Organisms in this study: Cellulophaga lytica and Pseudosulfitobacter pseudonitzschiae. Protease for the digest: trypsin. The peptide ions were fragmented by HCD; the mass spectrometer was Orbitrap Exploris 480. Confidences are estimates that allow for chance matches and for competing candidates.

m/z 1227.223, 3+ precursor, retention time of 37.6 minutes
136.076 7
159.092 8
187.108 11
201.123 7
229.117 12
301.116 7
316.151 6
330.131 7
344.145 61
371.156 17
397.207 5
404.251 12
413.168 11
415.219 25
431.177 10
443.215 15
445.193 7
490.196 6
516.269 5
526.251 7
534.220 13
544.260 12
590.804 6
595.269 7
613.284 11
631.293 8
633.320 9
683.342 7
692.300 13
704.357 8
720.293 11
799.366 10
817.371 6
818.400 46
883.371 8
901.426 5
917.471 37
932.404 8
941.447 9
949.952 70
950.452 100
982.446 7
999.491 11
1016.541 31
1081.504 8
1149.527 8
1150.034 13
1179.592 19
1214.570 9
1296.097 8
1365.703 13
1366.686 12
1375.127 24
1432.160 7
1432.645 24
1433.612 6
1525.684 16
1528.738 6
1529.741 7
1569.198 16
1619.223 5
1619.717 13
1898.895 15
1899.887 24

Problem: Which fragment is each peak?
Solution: y3 +KEK (404.25), y5 +ND (633.32), y6 +A (704.36), y7 +N (818.40), y8 +V (917.47), y9 +V (1016.54), y10 +Y (1179.59), y11^2 +W (683.34), y12 +Y (1528.74), y15^2 +TGD (901.43), y16 +P (1898.90), y16^2 (949.95), y17^2 +V (999.49), y20^2 +GNE (1149.53), y25^2 (1432.16), y28^2 +TSW (1619.22), b2 +LD (229.12), b3 +D (344.15), b4 +V (443.22), b5 +T (544.26), b6 +S (631.29), b7 +W (817.37), b8 +D (932.40), y16-NH3^2 (941.45), b5-H2O (526.25), b6-H2O (613.28), b7-H2O (799.37), a2 (201.12), a3 (316.15), a4 (415.22), a5 (516.27), int. EGN (301.12), int. DDV (330.13), int. PTGD (371.16), int. DDVT (431.18), int. TSWD (490.20), int. PTGDY (534.22), Y immonium (136.08), W immonium (159.09), y16^2 iso1 (950.45), y20^2 iso1 (1150.03), y12 iso1 (1529.74), y28^2 iso1 (1619.72), y16 iso1 (1899.89)

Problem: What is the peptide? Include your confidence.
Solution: LDDVTSWDGTYEGNEVPTGDYWYVVNANDKEK
Probability correct: 99%
Next best: none close

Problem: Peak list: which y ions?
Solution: y3, y5, y6, y7, y8, y9, y10, y11, y12, y15, y16, y17, y20, y25 and y28.

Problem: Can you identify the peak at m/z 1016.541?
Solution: The signal at m/z 1016.541 corresponds to y9, namely the last 9 residues (VVNANDKEK), charge 1+.